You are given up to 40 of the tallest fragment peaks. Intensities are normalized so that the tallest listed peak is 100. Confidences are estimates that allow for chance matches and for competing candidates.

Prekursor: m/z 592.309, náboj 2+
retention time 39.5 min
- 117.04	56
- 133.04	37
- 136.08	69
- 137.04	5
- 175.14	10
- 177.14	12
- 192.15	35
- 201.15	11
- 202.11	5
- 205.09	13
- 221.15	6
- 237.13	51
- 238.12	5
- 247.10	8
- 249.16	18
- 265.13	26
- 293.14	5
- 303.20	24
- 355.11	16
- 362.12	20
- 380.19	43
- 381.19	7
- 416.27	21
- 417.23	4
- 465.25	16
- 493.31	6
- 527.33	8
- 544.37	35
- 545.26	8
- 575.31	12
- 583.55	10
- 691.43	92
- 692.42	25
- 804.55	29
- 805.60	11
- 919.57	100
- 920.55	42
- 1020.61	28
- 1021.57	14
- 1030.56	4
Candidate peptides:
  YTDIFQIGAR, probability 0.99
Modified residues: none
Theoretical neutral mass: 1182.6033 Da
Intensity explained: 67%
Bonds covered: 8 of 9
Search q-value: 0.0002
Organism: Ruminiclostridium cellulolyticum
Neutral mass: 1182.603 Da
Order not shown by the fragments: G8-A9
Peak identities:
- 117.04	56 [unassigned]
- 133.04	37 [unassigned]
- 136.08	69 [unassigned]
- 137.04	5 [unassigned]
- 175.14	10 [y1]
- 177.14	12 [unassigned]
- 192.15	35 [unassigned]
- 201.15	11 [unassigned]
- 202.11	5 [unassigned]
- 205.09	13 [unassigned]
- 221.15	6 [unassigned]
- 237.13	51 [a2]
- 238.12	5 [unassigned]
- 247.10	8 [b2-H2O]
- 249.16	18 [unassigned]
- 265.13	26 [b2]
- 293.14	5 [unassigned]
- 303.20	24 [y3]
- 355.11	16 [unassigned]
- 362.12	20 [b3-H2O]
- 380.19	43 [b3]
- 381.19	7 [b3 M+1]
- 416.27	21 [y4]
- 417.23	4 [y4 M+1]
- 465.25	16 [a4]
- 493.31	6 [b4]
- 527.33	8 [y5-NH3]
- 544.37	35 [y5]
- 545.26	8 [y5 M+1]
- 575.31	12 [unassigned]
- 583.55	10 [prec-H2O++]
- 691.43	92 [y6]
- 692.42	25 [y6 M+1]
- 804.55	29 [y7]
- 805.60	11 [y7 M+1]
- 919.57	100 [y8]
- 920.55	42 [y8 M+1]
- 1020.61	28 [y9]
- 1021.57	14 [y9 M+1]
- 1030.56	4 [unassigned]

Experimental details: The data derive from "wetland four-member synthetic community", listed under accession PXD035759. Experimental condition: organism: Ruminiclostridium cellulolyticum + Desulfovibrio vulgaris + Methanospirillum hungatei + Methanosaeta concilii; strain: H10 + Hildenborough + JF-1 + GP6; material: cells (quad-culture cell pellet); medium: modified VM medium with 10 g/L cellulose. Protein digestion was performed with trypsin. Peptides were fragmented with HCD and the spectra were recorded on LTQ Orbitrap Elite. Fragment tolerance: 0.5 m/z.